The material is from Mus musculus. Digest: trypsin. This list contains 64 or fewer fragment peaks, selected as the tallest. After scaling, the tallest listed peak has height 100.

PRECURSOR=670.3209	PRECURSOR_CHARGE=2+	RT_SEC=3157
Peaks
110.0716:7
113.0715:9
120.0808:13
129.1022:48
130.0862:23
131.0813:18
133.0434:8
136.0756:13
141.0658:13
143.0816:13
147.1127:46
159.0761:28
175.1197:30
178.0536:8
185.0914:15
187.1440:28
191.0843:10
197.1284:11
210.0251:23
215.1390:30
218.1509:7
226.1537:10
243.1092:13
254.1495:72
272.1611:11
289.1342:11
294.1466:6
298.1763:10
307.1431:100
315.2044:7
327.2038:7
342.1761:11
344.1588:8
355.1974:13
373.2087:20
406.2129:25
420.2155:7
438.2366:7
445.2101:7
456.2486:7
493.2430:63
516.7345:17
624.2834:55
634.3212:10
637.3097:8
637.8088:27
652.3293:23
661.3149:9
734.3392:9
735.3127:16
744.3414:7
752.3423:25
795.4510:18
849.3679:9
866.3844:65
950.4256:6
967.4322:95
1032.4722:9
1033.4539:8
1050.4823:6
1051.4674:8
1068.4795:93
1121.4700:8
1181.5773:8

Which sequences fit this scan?
GTLTTNQMSVC[Carbamidomethyl]K (99%)

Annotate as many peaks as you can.
307.1431  y2
967.4322  y8
1068.4795  y9
254.1495  b3-H2O
866.3844  y7
493.2430  y4
624.2834  y5
129.1022  y1-H2O
147.1127  y1
215.1390  internal-TL
159.0761  b2
187.1440  internal-TL-CO
752.3423  y6
406.2129  y3
130.0862  y1-NH3
373.2087  b4
131.0813  a2
735.3127  y6-NH3
141.0658  b2-H2O
243.1092  internal-NQ
355.1974  b4-H2O
289.1342  y2-H2O
197.1284  internal-TL-H2O
272.1611  b3
661.3149  prec-H2O^2
133.0434  imm. C(cam)
344.1588  internal-TNQ
456.2486  b5-H2O

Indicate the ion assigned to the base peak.
m/z 307.1431: y2, the last 2 residues (CK), charge 1+.

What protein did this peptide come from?
Sarcoplasmic/endoplasmic reticulum calcium ATPase 1 (Atp2a1, Q8R429), residues 354 to 365.

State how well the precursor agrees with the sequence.
Against the calculated m/z of 670.3209, the error is +0.1 ppm.